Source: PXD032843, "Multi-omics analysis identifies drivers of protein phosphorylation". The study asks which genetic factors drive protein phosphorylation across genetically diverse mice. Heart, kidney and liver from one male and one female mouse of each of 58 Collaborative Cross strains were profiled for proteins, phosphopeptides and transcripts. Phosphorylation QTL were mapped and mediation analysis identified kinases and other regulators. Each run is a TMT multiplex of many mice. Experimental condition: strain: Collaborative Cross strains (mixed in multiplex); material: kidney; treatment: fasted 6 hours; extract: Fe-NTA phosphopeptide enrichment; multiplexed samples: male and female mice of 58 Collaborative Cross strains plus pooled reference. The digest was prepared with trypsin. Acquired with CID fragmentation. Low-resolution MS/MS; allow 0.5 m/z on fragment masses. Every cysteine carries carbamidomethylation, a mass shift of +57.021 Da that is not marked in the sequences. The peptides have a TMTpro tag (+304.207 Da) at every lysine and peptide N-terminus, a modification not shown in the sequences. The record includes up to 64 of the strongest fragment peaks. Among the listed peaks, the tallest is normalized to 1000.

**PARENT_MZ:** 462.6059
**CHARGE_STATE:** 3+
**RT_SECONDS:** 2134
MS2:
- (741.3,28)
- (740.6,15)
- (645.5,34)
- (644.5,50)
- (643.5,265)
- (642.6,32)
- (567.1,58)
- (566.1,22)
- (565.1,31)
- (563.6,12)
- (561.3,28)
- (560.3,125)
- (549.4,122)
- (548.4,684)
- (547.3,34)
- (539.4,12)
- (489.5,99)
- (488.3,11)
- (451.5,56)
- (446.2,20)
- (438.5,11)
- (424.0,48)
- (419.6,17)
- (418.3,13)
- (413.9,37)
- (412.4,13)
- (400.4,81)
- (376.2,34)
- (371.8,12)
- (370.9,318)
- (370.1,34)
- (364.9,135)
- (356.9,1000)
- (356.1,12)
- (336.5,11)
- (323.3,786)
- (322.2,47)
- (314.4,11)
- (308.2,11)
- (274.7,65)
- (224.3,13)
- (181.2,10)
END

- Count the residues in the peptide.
  Number of residues: 7.

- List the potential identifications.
  1) ALAT(ph)PPK (very strong)

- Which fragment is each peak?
  y(1) at 451.5, y(2) at 548.4, y(2)(2+) at 274.7, y(3)(2+) at 323.3, y(4)(2+) at 413.9, b(1) at 376.2, b(2) at 489.5, b(3) at 560.3, b(4) at 741.3, y(4)-H3PO4(2+) at 364.9, y(5)-H3PO4(2+) at 400.4, b(4)-H3PO4 at 643.5, b(4)-H3PO4(2+) at 322.2, b(5)-H3PO4(2+) or b(4)(2+) at 370.9, y(2) M+1 at 549.4, b(3) M+1 at 561.3, b(4)-H3PO4 M+1 at 644.5